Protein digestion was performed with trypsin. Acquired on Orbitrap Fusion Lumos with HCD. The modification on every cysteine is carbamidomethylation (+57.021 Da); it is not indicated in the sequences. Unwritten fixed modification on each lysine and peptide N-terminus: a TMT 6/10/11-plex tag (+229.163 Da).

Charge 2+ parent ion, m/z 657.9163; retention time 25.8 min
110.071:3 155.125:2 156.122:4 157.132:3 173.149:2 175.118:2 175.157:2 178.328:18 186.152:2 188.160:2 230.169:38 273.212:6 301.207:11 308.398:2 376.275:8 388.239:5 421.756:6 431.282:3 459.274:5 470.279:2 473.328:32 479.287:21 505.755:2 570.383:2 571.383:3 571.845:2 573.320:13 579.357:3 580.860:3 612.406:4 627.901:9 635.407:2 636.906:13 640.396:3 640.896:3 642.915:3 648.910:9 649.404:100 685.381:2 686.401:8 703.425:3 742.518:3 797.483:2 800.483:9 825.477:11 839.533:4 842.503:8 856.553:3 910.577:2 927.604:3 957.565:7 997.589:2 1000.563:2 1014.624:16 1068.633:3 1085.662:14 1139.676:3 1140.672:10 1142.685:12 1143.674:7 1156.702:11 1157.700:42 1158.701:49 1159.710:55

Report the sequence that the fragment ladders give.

At charge 2+, a precursor m/z of 657.9163 gives a neutral mass of 1313.818 Da.

y ladder (C-terminus first), start = water + proton (19.018):
y1 376.275: +357.257 = K(+229.16)
y2 473.328: +97.053 = P
y4 742.518: +269.190 = a gap that may be L/I + R (this step gives no order)
y5 856.553: +114.035 = N
y6 927.604: +71.051 = A
y7 1014.624: +87.020 = S
Remainder from the last y ion to MH+: 300.20 = A with the terminal +229.16

From a start of one proton (1.007), the b ions read from the N-terminal end:
b1 301.207: +300.200 = A with the terminal +229.16
b2 388.239: +87.032 = S
b3 459.274: +71.035 = A
b4 573.320: +114.046 = N
b5 686.401: +113.081 = L/I
b6 842.503: +156.102 = R
Gap between the last b ion and the whole peptide (MH+, less water): 454.31 = a gap that may be K(+229.16) + P (this step gives no order)

The matched peptide reads ASANLRPK and has a calculated mass of 1313.819 Da. Telling L from I takes more than these masses.

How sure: firm
Marked peaks: 376.275 [y1]; 473.328 [y2]; 742.518 [y4]; 856.553 [y5]; 927.604 [y6]; 1014.624 [y7]; 301.207 [b1]; 388.239 [b2]; 459.274 [b3]; 573.320 [b4]; 686.401 [b5]; 842.503 [b6]; 421.756 [b6^2]; 470.279 [b7^2]; 612.406 [y3-NH3]; 839.533 [y5-NH3]; 910.577 [y6-NH3]; 997.589 [y7-NH3]; 825.477 [b6-NH3]; 273.212 [a1]; 431.282 [a3]; 648.910 [prec-H2O^2]; 649.404 [prec-NH3^2]; 230.169 [intact tag]